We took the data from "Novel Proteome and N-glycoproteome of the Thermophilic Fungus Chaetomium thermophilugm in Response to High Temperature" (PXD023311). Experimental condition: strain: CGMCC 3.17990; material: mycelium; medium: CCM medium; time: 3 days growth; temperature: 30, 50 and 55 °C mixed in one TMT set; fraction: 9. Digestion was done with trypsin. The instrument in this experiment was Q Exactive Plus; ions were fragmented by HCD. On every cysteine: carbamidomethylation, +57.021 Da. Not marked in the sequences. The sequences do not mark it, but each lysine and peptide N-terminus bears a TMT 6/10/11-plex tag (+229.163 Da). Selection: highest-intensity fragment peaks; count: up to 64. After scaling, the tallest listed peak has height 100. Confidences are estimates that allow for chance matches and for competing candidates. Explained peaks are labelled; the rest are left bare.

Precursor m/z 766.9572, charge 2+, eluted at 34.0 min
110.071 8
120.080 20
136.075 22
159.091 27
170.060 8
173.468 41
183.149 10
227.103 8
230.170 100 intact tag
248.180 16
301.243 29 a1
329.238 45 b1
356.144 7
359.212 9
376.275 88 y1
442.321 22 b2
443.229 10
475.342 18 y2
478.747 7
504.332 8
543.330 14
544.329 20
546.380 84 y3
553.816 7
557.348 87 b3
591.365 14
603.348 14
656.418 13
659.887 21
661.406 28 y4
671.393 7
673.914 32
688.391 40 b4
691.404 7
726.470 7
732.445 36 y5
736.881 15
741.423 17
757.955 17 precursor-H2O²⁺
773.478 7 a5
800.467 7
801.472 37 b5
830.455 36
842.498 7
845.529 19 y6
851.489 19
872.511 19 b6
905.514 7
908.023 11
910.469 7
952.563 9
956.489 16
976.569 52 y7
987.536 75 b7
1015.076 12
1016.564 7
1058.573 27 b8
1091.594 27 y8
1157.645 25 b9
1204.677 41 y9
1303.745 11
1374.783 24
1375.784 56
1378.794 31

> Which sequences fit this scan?
VLDMLADAVK (secure)

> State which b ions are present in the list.
b1, b2, b3, b4, b5, b6, b7, b8 and b9.